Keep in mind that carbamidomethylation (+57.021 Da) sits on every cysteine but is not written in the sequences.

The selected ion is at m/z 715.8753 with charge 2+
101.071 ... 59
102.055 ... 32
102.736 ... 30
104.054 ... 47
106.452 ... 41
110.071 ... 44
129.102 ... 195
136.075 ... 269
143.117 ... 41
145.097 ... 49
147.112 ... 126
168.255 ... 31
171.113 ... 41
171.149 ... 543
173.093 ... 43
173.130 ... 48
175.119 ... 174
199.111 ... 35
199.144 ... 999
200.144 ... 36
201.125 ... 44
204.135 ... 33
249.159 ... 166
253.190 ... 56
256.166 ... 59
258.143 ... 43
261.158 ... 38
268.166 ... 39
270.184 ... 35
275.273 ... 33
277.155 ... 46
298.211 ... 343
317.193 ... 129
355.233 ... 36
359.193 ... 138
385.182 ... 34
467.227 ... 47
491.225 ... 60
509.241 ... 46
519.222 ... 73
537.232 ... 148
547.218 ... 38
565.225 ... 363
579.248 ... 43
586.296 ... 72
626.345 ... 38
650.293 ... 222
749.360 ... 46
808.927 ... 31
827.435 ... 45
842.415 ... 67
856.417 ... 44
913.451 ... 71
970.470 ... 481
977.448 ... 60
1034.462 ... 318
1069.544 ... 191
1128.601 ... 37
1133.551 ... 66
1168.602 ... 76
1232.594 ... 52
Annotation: y1 +R (175.119); y3 +AA (317.193); y5 +M[Oxidation]D (579.248); y6 +A (650.293); y7 +V (749.360); y10 +GGN (977.448); y11 +G (1034.462); y13 +VV (1232.594); b2 +VV (199.144); b3 +V (298.211); y6-CH4SO (586.296); y9-CH4SO (856.417); y10-CH4SO (913.451); y11-CH4SO (970.470); y12-CH4SO (1069.544); y13-CH4SO (1168.602); a2 (171.149); internal-VA-CO (143.117); internal-VA (171.113); internal-VVG (256.166); internal-VVVG (355.233); M immonium (104.054); b2 M+1 (200.144)
Leading candidate: VVVVGGGNVAM[Oxidation]DAAR (very strong, 99%)
Theoretical neutral mass: 1429.7347 Da
Matched intensity: 60%
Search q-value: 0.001

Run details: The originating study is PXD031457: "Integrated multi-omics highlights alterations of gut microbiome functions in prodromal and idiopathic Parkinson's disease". The peptides come from proteins digested with trypsin. Instrument of acquisition: Q Exactive HF.